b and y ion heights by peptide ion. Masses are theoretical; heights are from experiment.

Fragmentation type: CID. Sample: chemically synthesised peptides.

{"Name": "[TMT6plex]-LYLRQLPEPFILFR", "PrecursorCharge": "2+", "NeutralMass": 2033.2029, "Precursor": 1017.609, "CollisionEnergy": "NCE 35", "productMz": [322.187,343.254,435.271,506.318,548.355,557.353,619.402,621.874,670.400,695.424,708.411,743.935,764.954,775.503,792.477,800.477,846.485,857.019,903.561,921.519,930.553,1018.572,1113.698,1131.656,1242.741,1259.715,1486.862,1599.946,1713.030,1860.099], "RelativeIntensity": [0.01,0.07,0.02,0.12,0.02,0.02,0.10,0.11,0.06,0.01,0.01,0.38,0.01,0.19,1.00,0.24,0.03,0.31,0.12,0.03,0.18,0.05,0.04,0.13,0.79,0.15,0.04,0.04,0.04,0.11], "ann": ["y2","b1","y3","b2","y4","b7^2+","b3","b8^2+","b9^2+","y5","y11^2+","b10^2+","y12^2+","b4","y6","b11^2+","y13^2+","b12^2+","b5","y7","b13^2+","y8","b7","y9","b8","y10","b10","b11","b12","b13"]}

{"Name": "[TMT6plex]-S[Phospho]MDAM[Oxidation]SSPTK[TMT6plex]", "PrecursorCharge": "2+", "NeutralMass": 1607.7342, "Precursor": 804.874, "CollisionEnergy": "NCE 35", "productMz": [376.276,397.169,448.241,477.323,483.760,528.209,541.273,574.376,643.236,661.408,714.273,748.440,861.309,895.476,948.341,966.513,1035.373,1081.540,1132.425,1212.580,1233.473], "RelativeIntensity": [0.44,0.15,0.08,0.10,0.02,0.04,0.03,0.91,0.97,0.45,0.28,0.72,0.21,0.13,0.21,1.00,0.04,0.18,0.04,0.21,0.05], "ann": ["y1","b1","y6^2+","y2","y7^2+","b2","y8^2+","y3","b3","y4","b4","y5","b5","y6","b6","y7","b7","y8","b8","y9","b9"]}

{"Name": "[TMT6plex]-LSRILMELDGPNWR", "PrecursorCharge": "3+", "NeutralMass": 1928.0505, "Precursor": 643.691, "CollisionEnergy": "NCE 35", "productMz": [293.697,315.161,343.254,350.239,361.198,406.781,430.286,472.302,475.241,536.823,572.294,586.387,593.365,615.800,629.315,650.878,679.389,699.471,727.916,744.342,750.393,784.937,793.909,812.556,857.426,877.977,943.596,986.469,1072.639,1117.510], "RelativeIntensity": [0.04,0.01,0.02,0.01,0.02,0.03,0.01,0.05,0.02,0.32,0.04,0.02,0.13,0.03,0.96,1.00,0.09,0.01,0.03,0.09,0.01,0.23,0.02,0.02,0.13,0.05,0.02,0.03,0.03,0.02], "ann": ["b3^2+","y5^2+","b1","b4^2+","y2","b5^2+","b2","b6^2+","y3","b7^2+","y4","b3","b8^2+","y10^2+","y5","b9^2+","b10^2+","b4","b11^2+","y6","y12^2+","b12^2+","y13^2+","b5","y7","b13^2+","b6","y8","b7","y9"]}

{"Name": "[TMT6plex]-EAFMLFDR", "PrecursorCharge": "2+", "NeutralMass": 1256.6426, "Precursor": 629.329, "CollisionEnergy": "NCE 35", "productMz": [290.146,359.213,430.250,437.214,550.298,577.318,681.339,708.359,821.443,828.407,899.444,968.511,1083.538], "RelativeIntensity": [0.03,0.34,0.23,0.07,0.11,0.40,0.13,0.67,0.70,0.17,0.38,0.23,1.00], "ann": ["y2","b1","b2","y3","y4","b3","y5","b4","b5","y6","y7","b6","b7"]}

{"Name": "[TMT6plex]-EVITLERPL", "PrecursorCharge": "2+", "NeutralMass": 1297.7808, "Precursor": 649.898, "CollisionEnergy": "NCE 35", "productMz": [229.155,359.213,385.256,458.281,514.298,535.824,571.365,584.350,627.382,672.413,728.430,785.497,841.514,914.540,940.583,1070.641], "RelativeIntensity": [0.01,0.27,0.64,0.25,0.07,0.02,0.26,0.01,0.20,0.18,0.20,0.21,0.24,1.00,0.25,0.05], "ann": ["y2","b1","y3","b2","y4","b7^2+","b3","b8^2+","y5","b4","y6","b5","y7","b6","y8","b7"]}

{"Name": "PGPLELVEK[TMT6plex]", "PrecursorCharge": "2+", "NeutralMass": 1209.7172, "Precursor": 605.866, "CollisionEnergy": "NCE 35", "productMz": [252.134,359.239,365.218,376.276,494.261,505.318,528.829,557.339,706.413,717.471,835.456,846.513,959.597,1056.650,1113.672], "RelativeIntensity": [0.05,0.02,0.20,0.67,0.32,1.00,0.40,0.08,0.33,0.80,0.14,0.34,0.03,0.03,0.01], "ann": ["b3","y4^2+","b4","y1","b5","y2","y7^2+","y8^2+","b7","y4","b8","y5","y6","y7","y8"]}

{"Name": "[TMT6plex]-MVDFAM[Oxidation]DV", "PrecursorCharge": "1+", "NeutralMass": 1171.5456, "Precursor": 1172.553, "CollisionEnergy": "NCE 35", "productMz": [361.211,460.279,575.306,713.281,722.374,793.412,812.349,940.447,1055.474], "RelativeIntensity": [0.05,0.14,0.75,0.01,0.34,0.52,0.02,0.25,1.00], "ann": ["b1","b2","b3","y6","b4","b5","y7","b6","b7"]}